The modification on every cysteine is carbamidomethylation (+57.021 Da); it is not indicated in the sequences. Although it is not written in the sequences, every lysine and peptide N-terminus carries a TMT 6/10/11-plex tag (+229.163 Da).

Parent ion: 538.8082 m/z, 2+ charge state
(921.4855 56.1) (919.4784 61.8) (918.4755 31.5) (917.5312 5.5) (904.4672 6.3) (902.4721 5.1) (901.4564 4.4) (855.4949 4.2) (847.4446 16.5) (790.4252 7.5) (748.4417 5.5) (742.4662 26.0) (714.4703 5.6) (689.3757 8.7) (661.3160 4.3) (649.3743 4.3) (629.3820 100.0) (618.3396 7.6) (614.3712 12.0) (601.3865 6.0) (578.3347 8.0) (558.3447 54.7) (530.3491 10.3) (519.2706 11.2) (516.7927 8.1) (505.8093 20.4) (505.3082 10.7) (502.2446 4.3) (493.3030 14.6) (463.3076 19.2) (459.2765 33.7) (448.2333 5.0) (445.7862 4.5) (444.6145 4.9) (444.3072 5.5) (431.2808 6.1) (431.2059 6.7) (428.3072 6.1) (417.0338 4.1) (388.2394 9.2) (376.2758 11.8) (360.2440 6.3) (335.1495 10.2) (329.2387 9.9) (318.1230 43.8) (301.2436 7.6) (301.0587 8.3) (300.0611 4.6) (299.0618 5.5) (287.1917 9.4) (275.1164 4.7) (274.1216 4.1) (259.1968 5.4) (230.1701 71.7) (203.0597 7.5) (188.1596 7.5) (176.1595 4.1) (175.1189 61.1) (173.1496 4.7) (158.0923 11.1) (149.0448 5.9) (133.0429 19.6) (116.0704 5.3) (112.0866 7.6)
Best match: GTAVAICR
How sure: 0.99
PTMs: only the fixed ones
Chemical formula: C42[13C]4H82N13[15N]O13S
Calculated monoisotopic mass: 1075.6011 Da
Error: +0.7 ppm
Share of listed intensity explained: 57%
Bonds covered: 7 of 7
Order taken from the database: none
What each peak is:
  112.0866 Imm-R-NH3
  133.0429 Imm-C(cam)
  158.0923 y1-NH3
  175.1189 y1
  230.1701 intact tag
  259.1968 a1
  274.1216 internal IC
  287.1917 b1
  318.1230 y2-NH3
  335.1495 y2
  360.2440 a2
  388.2394 b2
  431.2059 y3-NH3
  431.2808 a3
  448.2333 y3
  459.2765 b3
  502.2446 y4-NH3
  519.2706 y4
  530.3491 a4
  558.3447 b4
  601.3865 a5
  618.3396 y5
  629.3820 b5
  689.3757 y6
  714.4703 a6
  742.4662 b6
  790.4252 y7

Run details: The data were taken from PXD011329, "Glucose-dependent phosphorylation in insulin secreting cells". The sample derives from Rattus norvegicus. Recorded for this sample: strain: INS-1E; material: cell lysate; medium: Krebs-Ringer bicarbonate HEPES buffer; multiplexed conditions: high glucose 16.7 mM and low glucose 2.5 mM at 5, 30 and 60 min. Proteolysis: trypsin. Measured on LTQ Orbitrap Elite.